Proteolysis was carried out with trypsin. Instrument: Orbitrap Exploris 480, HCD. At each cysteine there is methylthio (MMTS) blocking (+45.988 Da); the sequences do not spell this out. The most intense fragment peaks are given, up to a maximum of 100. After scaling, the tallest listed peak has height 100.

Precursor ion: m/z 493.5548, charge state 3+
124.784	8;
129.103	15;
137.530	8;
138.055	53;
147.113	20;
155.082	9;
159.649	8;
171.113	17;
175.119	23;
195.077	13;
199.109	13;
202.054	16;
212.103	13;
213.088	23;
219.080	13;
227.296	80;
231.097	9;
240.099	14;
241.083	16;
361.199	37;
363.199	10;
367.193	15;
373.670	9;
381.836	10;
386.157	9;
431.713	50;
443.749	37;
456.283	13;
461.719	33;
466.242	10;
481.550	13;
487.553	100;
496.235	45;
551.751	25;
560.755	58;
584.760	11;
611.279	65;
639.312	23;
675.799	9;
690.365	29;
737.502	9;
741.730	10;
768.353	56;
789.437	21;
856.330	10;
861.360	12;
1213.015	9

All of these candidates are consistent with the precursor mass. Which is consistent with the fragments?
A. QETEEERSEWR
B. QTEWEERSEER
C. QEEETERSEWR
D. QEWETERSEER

A, QETEEERSEWR.

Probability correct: 0.99
Peak identities: {"175.119": "y1", "213.088": "ET-H2O internal", "231.097": "ET internal", "240.099": "b2-H2O", "241.083": "b2-NH3", "361.199": "y2", "367.193": "y5²⁺", "431.713": "y6²⁺", "487.553": "p-H2O³⁺", "496.235": "y7²⁺", "551.751": "y8-H2O²⁺", "560.755": "y8²⁺", "611.279": "y9²⁺", "675.799": "y10²⁺"}